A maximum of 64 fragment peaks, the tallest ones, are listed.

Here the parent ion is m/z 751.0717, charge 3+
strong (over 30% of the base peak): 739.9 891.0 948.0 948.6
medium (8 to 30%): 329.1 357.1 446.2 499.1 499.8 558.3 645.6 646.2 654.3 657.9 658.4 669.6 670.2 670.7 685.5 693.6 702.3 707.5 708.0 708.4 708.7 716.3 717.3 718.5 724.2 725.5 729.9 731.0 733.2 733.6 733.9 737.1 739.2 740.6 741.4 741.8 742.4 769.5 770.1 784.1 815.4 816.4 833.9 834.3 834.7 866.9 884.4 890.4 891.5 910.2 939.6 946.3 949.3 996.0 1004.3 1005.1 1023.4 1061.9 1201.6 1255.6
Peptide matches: {"(ac)-SNIDIEGILKELPNDGRTPK": "99%"}
PTMs: acetylation on the N-terminus
Molecular formula: C97H163N27O34
Theoretical neutral mass: 2250.1856 Da
Cleavages seen: 6 of 19
Precursor neutral mass: 2250.193 Da
Order taken from the database: N2-I3, E6-P13, N14-D15, G16-K20
Fragment matches: 558.3 y5, 834.3 y15^2, 891.0 y16^2, 948.0 y17^2, 1061.9 y19^2, 357.1 b3, 733.2 b13^2, 670.2 b18^3 or y18^3, 769.5 y14^2 or y7-H2O, 884.4 y8 or b8

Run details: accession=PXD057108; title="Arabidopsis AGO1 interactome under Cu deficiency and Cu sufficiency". Sample origin: Arabidopsis thaliana. Sample details: strain: Col-0; material: seedlings; time: 12 days growth; extract: Strep-Tactin affinity purification of TST-AGO1 complexes. Digestion enzyme: trypsin. The instrument was Orbitrap Fusion, and the fragmentation method was CID. Fragments were measured at unit resolution, so match them within 0.5 m/z.